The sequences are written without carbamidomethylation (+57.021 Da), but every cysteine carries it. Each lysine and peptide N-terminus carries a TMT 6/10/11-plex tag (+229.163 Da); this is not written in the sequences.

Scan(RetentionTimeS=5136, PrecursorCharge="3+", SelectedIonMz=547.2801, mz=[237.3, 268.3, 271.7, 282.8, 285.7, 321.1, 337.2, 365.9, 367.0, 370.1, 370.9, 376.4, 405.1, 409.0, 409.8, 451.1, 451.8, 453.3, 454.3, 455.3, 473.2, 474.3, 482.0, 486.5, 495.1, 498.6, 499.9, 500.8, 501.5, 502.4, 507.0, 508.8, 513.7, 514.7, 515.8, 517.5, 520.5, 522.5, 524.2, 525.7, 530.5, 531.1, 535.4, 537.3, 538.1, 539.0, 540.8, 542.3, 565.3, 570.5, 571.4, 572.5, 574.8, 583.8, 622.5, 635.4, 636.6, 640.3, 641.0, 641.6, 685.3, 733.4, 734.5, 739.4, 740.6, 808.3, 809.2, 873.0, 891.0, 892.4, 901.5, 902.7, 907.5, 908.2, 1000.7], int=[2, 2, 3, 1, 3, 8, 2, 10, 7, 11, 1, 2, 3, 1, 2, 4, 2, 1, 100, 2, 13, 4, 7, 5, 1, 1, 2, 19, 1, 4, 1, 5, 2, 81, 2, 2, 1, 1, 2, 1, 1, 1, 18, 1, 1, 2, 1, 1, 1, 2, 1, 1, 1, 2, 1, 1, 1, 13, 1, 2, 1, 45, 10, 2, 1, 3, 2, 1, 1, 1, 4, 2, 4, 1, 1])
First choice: APS[Phospho]PAPAVS[Phospho]PK
Confidence: secure, 99%
Formula: C62[13C]8H118N14[15N]2O24P2
Monoisotopic mass: 1638.8189 Da
Precursor mass error: -0.3 ppm
Matched intensity: 72%
Bond coverage: 4 of 10
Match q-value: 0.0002
Taxon: Mus musculus
Fragment annotation:
ion	m/z
y3-H3PO4++	271.7
y4++ or a2	370.1
b7++	451.1
y6++	454.3
y2	473.2
y2 isotope	474.3
b8++	500.8
p-H3PO4+++	514.7
b9-H3PO4++	535.4
b5-H3PO4	635.4
y3	640.3
b5	733.4
b5 isotope	734.5
b7	901.5
y6	907.5

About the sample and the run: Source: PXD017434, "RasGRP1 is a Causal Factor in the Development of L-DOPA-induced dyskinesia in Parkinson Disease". Organism: Mus musculus. Sample conditions: material: striatum; treatment: L-DOPA; extract: phosphopeptide enrichment (Fe-NTA). enzyme=trypsin. How were the spectra acquired? On Orbitrap Fusion, using CID. Fragment m/z values are accurate only to about 0.5.